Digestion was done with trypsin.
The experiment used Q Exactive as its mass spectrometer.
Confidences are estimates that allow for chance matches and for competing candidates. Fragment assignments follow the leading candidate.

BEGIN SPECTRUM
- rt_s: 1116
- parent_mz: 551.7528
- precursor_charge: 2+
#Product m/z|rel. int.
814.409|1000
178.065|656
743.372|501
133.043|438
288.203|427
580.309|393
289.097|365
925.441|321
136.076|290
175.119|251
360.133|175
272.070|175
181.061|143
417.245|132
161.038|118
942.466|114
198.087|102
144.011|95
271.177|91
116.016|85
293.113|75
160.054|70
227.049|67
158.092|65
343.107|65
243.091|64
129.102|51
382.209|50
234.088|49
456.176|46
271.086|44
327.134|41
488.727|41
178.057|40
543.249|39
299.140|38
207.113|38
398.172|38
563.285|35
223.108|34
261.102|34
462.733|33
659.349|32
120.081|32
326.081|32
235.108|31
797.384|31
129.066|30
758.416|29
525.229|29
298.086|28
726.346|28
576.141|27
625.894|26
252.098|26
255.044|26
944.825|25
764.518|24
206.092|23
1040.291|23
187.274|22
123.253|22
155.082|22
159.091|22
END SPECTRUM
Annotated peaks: a1+ 133.043 | immonium Y 136.076 | y1-NH3+ 158.092 | y1+ 175.119 | int AY-CO 207.113 | int AY 235.108 | a2+ 261.102 | b2-H2O+ 271.086 | y2-NH3+ 271.177 | b2-NH3+ 272.070 | y2+ 288.203 | b2+ 289.097 | int YE 293.113 | int YY-CO 299.140 | int YY 327.134 | b3-NH3+ 343.107 | b3+ 360.133 | int AYY 398.172 | y3+ 417.245 | int YYE 456.176 | y7-H2O++ 462.733 | y4-NH3+ 563.285 | y4+ 580.309 | y5-NH3+ 726.346 | y5+ 743.372 | y6-NH3+ 797.384 | y6+ 814.409 | y7-NH3+ 925.441 | y7+ 942.466
Possible sequences:
  C[+57.0215]QAYYELR | 0.99
Molecular formula: C48H71N13O15S
Theoretical neutral mass: 1101.4913 Da
Precursor error: -0.3 ppm
Precursor neutral mass: 1101.491 Da
Order taken from the database: none